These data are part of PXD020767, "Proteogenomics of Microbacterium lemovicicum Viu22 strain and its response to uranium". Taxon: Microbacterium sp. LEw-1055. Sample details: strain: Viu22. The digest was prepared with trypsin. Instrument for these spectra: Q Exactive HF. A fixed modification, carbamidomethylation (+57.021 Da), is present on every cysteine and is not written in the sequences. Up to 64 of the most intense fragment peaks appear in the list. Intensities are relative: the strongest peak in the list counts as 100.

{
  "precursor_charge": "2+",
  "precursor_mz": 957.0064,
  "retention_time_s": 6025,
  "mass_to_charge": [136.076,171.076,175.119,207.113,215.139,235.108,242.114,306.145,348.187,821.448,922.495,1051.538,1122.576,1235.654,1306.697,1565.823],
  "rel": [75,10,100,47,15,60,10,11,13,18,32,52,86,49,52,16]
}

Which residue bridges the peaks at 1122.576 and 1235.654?
Taking the difference yields 113.078, in agreement with leucine or isoleucine (L/I), residue mass 113.084.

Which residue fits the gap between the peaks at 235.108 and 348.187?
A gap of 113.079 fits leucine or isoleucine (L/I), residue mass 113.084.

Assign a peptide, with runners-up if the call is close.
AYITSAALAETGYVVLDR
Reliability: almost certain, 99%

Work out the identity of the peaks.
136.076 Y immonium, 175.119 y(1)+, 207.113 a(2)+, 215.139 internal IT, 235.108 b(2)+, 348.187 b(3)+, 821.448 y(7)+, 922.495 y(8)+, 1051.538 y(9)+, 1122.576 y(10)+, 1235.654 y(11)+, 1306.697 y(12)+, 1565.823 y(15)+

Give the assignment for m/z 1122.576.
The ion at m/z 1122.576 is y(10)+, corresponding to the last 10 residues (AETGYVVLDR), charge 1+.

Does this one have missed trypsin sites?
No.